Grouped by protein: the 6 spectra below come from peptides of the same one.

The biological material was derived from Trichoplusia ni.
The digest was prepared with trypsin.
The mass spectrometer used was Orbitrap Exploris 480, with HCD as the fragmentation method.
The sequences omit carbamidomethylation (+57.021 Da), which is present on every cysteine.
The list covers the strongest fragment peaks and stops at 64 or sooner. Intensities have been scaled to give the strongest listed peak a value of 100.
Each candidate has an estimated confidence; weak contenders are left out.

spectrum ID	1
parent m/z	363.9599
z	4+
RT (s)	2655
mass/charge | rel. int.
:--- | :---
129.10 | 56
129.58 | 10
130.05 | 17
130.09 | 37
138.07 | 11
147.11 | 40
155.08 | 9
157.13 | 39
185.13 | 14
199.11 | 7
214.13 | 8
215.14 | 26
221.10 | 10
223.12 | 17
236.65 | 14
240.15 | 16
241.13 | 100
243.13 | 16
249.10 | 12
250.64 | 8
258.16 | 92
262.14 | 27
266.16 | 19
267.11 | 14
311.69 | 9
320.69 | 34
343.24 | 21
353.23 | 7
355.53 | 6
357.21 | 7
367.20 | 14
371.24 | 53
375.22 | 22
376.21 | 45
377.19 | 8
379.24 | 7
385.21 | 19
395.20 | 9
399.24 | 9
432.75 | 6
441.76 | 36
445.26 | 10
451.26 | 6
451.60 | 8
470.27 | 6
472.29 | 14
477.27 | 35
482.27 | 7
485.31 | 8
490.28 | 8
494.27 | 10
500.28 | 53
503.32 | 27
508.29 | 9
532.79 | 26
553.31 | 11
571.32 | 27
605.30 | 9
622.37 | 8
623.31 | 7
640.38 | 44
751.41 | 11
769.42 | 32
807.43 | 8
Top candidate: TRLEALEHKLDK - 0.99
Fragment assignments: {"241.13": "b2-NH3", "258.16": "b2", "129.10": "y1-H2O", "500.28": "b4", "371.24": "b3", "376.21": "y6-H2O^2", "640.38": "y5", "147.11": "y1", "157.13": "AL-CO internal", "130.09": "y1-NH3", "441.76": "y7^2", "477.27": "y8^2", "320.69": "y5^2", "769.42": "y6", "262.14": "y2", "571.32": "b5", "503.32": "y4", "215.14": "LE-CO internal", "532.79": "y9-H2O^2", "375.22": "y3", "343.24": "a3", "385.21": "y6^2", "266.16": "HK internal", "240.15": "b2-H2O", "243.13": "LE internal", "472.29": "a4", "185.13": "AL internal", "267.11": "EH internal", "249.10": "EH-H2O internal", "751.41": "y6-H2O", "553.31": "b5-H2O", "494.27": "HKLD internal", "129.58": "b2^2", "399.24": "RLE internal", "311.69": "y5-H2O^2", "508.29": "LEHK internal", "395.20": "EHK internal", "214.13": "y5^3", "377.19": "EHK-H2O internal", "622.37": "y5-H2O", "485.31": "y4-H2O", "451.60": "y11^3 M+1", "250.64": "b4^2", "357.21": "y3-H2O", "353.23": "b3-H2O", "379.24": "HKL internal", "482.27": "b4-H2O", "470.27": "RLEA internal", "451.26": "y11^3", "432.75": "y7-H2O^2"}

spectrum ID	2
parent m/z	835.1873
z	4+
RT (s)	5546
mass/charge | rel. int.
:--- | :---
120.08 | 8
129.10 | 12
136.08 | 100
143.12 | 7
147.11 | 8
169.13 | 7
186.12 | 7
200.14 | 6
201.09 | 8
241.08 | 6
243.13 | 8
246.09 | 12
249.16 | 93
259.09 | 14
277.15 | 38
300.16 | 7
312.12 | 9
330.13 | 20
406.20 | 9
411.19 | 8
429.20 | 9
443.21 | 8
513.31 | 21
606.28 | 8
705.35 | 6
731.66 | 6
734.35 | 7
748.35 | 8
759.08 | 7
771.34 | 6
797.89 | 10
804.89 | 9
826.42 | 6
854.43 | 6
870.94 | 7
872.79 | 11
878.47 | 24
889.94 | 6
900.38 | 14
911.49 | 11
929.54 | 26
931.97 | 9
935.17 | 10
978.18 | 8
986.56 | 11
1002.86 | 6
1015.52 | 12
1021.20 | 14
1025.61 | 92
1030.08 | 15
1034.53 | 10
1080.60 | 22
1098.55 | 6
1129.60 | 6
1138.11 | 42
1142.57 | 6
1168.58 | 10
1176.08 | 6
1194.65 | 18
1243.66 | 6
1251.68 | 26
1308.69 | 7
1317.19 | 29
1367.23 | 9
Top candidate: YLEEAVMNLDTSNPVTREHLPGVVRELQK - 0.99
Fragment assignments: {"136.08": "immonium Y", "249.16": "a2", "1025.61": "y9", "1138.11": "y20^2", "277.15": "b2", "1317.19": "y23^2", "1251.68": "y22^2", "929.54": "y16^2", "878.47": "y23^3", "1080.60": "y19^2", "513.31": "y9^2", "330.13": "EEA internal", "1194.65": "y21^2", "1030.08": "y18^2", "259.09": "EE internal", "1021.20": "y27^3", "129.10": "y1-H2O", "246.09": "MN internal", "911.49": "y24^3", "986.56": "y17^2", "935.17": "y25^3", "406.20": "b3", "312.12": "EEA-H2O internal", "429.20": "EEAV internal", "201.09": "EA internal", "243.13": "LE internal", "443.21": "LEEA internal", "606.28": "b5", "978.18": "y26^3", "147.11": "y1", "300.16": "EAV internal", "759.08": "y20^3", "1308.69": "y23-NH3^2", "705.35": "b6", "1129.60": "y20-NH3^2", "241.08": "EE-H2O internal"}

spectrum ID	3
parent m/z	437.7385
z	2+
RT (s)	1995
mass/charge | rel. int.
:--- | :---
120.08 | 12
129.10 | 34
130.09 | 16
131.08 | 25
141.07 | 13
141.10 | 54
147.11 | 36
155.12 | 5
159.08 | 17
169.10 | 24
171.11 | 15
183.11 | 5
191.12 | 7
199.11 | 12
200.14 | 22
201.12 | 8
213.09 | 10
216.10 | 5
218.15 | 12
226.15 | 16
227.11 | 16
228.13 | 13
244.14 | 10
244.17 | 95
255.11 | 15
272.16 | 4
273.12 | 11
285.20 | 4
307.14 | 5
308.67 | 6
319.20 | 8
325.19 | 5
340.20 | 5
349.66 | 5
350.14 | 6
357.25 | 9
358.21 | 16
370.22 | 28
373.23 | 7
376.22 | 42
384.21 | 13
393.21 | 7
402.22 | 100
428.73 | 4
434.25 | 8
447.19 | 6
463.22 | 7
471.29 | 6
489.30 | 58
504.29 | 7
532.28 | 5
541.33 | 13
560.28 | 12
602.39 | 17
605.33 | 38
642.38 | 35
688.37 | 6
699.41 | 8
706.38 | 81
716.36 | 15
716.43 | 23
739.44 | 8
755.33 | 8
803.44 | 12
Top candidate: APTTM[Oxidation]LPK - 0.99
Fragment assignments: {"402.22": "y7^2", "244.17": "y2", "706.38": "y6", "141.10": "a2", "605.33": "y5", "147.11": "y1", "642.38": "y6-CH4SO", "129.10": "y1-H2O", "370.22": "y7-CH4SO^2", "169.10": "b2", "226.15": "y2-H2O", "130.09": "y1-NH3", "171.11": "PT-CO internal", "541.33": "y5-CH4SO", "560.28": "PTTM[Oxidation]L internal", "803.44": "y7", "199.11": "PT internal", "357.25": "y3", "739.44": "y7-CH4SO", "504.29": "y4", "393.21": "y7-H2O^2", "463.22": "TTM[Oxidation]L internal", "688.37": "y6-H2O", "350.14": "TTM[Oxidation] internal", "447.19": "PTTM[Oxidation] internal", "428.73": "precursor-H2O^2"}

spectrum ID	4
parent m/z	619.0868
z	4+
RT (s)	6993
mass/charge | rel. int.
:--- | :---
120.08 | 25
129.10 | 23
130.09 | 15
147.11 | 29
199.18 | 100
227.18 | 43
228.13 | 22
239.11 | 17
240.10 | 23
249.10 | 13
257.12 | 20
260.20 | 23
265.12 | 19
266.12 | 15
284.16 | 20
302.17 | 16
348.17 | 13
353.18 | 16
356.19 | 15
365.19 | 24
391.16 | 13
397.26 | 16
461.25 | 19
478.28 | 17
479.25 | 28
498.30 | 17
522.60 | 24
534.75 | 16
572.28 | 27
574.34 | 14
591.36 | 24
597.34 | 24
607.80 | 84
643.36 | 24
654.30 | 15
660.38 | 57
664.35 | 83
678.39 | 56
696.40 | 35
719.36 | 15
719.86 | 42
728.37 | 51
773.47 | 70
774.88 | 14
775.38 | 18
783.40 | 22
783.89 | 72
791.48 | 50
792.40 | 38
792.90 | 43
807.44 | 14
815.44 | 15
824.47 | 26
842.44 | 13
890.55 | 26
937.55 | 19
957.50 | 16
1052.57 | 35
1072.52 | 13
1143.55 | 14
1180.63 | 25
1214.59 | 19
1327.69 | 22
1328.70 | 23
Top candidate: QHVLLSLVQQLAADMGRDTHLK - 0.99
Fragment assignments: {"199.18": "LL-CO internal", "607.80": "y11^2", "664.35": "y12^2", "783.89": "y14-NH3^2", "773.47": "b7-H2O", "660.38": "b6-H2O", "678.39": "b6", "728.37": "y13^2", "791.48": "b7", "792.90": "y14^2 M+1", "227.18": "LL internal", "719.86": "y13-NH3^2", "792.40": "y14^2", "147.11": "y1", "479.25": "y8^2", "572.28": "y10^2", "890.55": "b8", "591.36": "b5", "365.19": "b3", "260.20": "y2", "129.10": "y1-H2O", "783.40": "y14-H2O^2", "228.13": "VQ internal", "257.12": "QQ internal", "461.25": "b4-NH3", "1214.59": "y11", "478.28": "b4", "498.30": "y4", "239.11": "TH internal", "397.26": "y3", "957.50": "y8", "356.19": "VQQ internal", "815.44": "b15-H2O^2", "719.36": "y13-H2O^2", "130.09": "y1-NH3", "266.12": "b2", "1143.55": "y10", "574.34": "b5-NH3", "1072.52": "y9", "348.17": "b3-NH3", "249.10": "b2-NH3"}

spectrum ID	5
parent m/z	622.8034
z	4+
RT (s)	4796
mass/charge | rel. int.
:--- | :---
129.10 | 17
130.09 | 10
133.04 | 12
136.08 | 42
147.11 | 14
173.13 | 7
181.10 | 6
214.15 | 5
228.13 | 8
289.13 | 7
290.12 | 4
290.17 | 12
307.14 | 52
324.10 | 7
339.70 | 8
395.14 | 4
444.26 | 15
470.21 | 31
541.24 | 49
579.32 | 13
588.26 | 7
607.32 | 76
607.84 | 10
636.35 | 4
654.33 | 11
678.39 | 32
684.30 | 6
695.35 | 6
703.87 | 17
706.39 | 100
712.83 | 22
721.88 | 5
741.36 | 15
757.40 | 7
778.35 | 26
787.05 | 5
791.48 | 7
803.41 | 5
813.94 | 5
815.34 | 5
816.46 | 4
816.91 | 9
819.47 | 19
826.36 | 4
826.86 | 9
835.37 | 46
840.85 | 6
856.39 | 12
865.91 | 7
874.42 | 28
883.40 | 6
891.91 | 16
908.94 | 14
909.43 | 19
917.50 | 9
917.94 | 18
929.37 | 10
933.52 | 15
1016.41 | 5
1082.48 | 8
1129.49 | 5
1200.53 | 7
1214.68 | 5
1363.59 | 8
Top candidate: SRSLYVLNMARDPEDSLAYCK - 0.99
Fragment assignments: {"706.39": "b6", "607.32": "b5", "307.14": "y2", "541.24": "y4", "835.37": "y14^2", "136.08": "immonium Y", "678.39": "a6", "470.21": "y3", "874.42": "b15^2", "778.35": "y13^2", "712.83": "y12^2", "819.47": "b7", "909.43": "b16-NH3^2", "917.94": "b16^2", "703.87": "b12^2", "129.10": "y1-H2O", "891.91": "y15^2", "741.36": "y6", "933.52": "b8", "444.26": "b4", "908.94": "b16-H2O^2", "147.11": "y1", "579.32": "a5", "856.39": "y7", "133.04": "immonium C(cam)", "654.33": "y5", "130.09": "y1-NH3", "816.91": "b14^2", "826.86": "y14-NH3^2", "1082.48": "y9", "228.13": "LN internal", "289.13": "y2-H2O", "324.10": "YC internal", "865.91": "b15-NH3^2", "791.48": "a7", "883.40": "y15-NH3^2", "695.35": "b12-NH3^2", "826.36": "y14-H2O^2", "395.14": "AYC internal", "290.12": "y2-NH3"}

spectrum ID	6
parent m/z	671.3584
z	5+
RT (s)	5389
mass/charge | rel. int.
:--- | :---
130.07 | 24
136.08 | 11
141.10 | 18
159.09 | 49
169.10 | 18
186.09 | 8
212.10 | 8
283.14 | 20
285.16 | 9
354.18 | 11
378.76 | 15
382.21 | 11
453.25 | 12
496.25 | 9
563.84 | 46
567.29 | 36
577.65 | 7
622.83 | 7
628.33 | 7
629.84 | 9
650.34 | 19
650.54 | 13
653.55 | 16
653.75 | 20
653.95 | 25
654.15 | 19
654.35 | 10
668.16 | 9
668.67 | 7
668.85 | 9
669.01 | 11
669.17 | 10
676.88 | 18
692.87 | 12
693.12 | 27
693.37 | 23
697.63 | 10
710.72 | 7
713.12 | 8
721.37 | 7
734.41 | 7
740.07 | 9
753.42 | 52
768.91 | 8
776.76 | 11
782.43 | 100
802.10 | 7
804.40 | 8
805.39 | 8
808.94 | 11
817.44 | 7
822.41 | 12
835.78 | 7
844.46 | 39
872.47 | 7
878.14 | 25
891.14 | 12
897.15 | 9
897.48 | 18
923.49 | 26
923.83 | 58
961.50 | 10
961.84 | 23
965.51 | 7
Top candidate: APNAVNPGTWSGMVRVVYTPEPGTDRRALIK - 0.99
Fragment assignments: {"782.43": "y21^3", "753.42": "y20^3", "159.09": "immonium W", "563.84": "y10^2", "844.46": "y22^3", "567.29": "b6", "878.14": "y23^3", "693.37": "a8", "283.14": "b3", "141.10": "a2", "676.88": "y12^2", "169.10": "b2", "897.48": "y24^3 M+1", "378.76": "y6^2", "453.25": "b5", "822.41": "b9", "382.21": "PNAV internal", "136.08": "immonium Y", "354.18": "b4", "808.94": "y14^2", "285.16": "NAV internal", "496.25": "PNAVN internal", "897.15": "y24^3", "186.09": "NA internal", "804.40": "b9-H2O", "212.10": "PN internal", "721.37": "b8", "734.41": "y19^3"}

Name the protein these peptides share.
Enhancer of mRNA-decapping protein 4 isoform X1 (LOC113501101, A0A7E5WB31).

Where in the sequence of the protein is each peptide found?
APTTMLPK (2-9), APNAVNPGTWSGMVRVVYTPEPGTDRRALIK (86-116), SRSLYVLNMARDPEDSLAYCK (365-385), TRLEALEHKLDK (926-937), QHVLLSLVQQLAADMGRDTHLK (1244-1265), YLEEAVMNLDTSNPVTREHLPGVVRELQK (1268-1296).

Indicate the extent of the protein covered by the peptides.
123 of 1329 amino acid residues (9%).